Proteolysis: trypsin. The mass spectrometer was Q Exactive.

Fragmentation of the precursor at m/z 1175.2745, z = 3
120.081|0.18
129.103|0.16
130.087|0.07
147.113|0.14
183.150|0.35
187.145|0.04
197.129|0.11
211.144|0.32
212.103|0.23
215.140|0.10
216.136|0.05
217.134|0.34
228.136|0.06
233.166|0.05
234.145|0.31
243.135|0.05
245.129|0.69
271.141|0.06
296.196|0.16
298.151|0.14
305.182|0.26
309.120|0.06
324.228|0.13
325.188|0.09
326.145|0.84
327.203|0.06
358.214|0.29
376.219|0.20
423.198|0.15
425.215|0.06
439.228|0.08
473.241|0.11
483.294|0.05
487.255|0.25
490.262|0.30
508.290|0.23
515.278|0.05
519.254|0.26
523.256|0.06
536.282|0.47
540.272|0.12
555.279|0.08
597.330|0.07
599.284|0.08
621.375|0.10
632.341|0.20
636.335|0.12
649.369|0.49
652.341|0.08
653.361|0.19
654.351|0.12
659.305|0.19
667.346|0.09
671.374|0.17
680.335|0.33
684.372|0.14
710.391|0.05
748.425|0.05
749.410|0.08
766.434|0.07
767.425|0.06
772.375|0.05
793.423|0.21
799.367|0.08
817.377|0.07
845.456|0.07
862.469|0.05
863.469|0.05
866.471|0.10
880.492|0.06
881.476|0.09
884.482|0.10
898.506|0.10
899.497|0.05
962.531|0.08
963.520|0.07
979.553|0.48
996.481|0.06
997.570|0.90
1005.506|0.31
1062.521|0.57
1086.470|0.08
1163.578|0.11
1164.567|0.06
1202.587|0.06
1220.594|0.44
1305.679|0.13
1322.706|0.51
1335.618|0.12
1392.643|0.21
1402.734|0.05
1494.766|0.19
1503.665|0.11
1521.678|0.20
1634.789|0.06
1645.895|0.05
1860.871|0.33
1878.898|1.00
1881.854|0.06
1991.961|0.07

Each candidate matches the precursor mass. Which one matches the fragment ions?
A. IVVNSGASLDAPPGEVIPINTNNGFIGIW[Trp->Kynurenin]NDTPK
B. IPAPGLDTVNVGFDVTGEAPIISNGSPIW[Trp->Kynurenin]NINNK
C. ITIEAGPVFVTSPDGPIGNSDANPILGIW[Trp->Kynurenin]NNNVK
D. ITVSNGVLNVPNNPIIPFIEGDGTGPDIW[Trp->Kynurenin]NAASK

Option D, ITVSNGVLNVPNNPIIPFIEGDGTGPDIW[Trp->Kynurenin]NAASK. A count of matched b and y ions gives 2 for A, 2 for B, 2 for C and 24 for D.

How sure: fairly high, 90%
Peak identities: 147.113 y1+ | 234.145 y2+ | 305.182 y3+ | 376.219 y4+ | 490.262 y5+ | 680.335 y6+ | 793.423 y7+ | 1005.506 y9+ | 1062.521 y10+ | 1163.578 y11+ | 1220.594 y12+ | 1335.618 y13+ | 1392.643 y14+ | 1521.678 y15+ | 1634.789 y16+ | 1878.898 y18+ | 1991.961 y19+ | 996.481 y19++ | 215.140 b2+ | 515.278 b5+ | 671.374 b7+ | 898.506 b9+ | 997.570 b10+ | 1322.706 b13+ | 129.103 y1-H2O+ | 130.087 y1-NH3+ | 216.136 y2-H2O+ | 358.214 y4-H2O+ | 473.241 y5-NH3+ | 523.256 y10-NH3++ | 1202.587 y12-H2O+ | 659.305 y13-H2O++ | 1503.665 y15-H2O+ | 1860.871 y18-H2O+ | 197.129 b2-H2O+ | 296.196 b3-H2O+ | 555.279 b6-NH3+ | 653.361 b7-H2O+ | 654.351 b7-NH3+ | 767.425 b8-NH3+ | 880.492 b9-H2O+ | 881.476 b9-NH3+ | 979.553 b10-H2O+ | 1305.679 b13-NH3+ | 1402.734 b14-NH3+ | 187.145 a2+ | 183.150 internal PI-CO | 211.144 internal PI | 212.103 internal PN | 217.134 internal PF-CO | 228.136 internal LN | 243.135 internal IE | 245.129 internal PF | 271.141 internal NGV | 324.228 internal PII | 325.188 internal NPI | 326.145 internal PNN | 327.203 internal VLN | 423.198 internal PNNP | 425.215 internal NVPN | 439.228 internal NNPI | 487.255 internal PFIE | 536.282 internal PNNPI | 649.369 internal PNNPII | 120.081 F immonium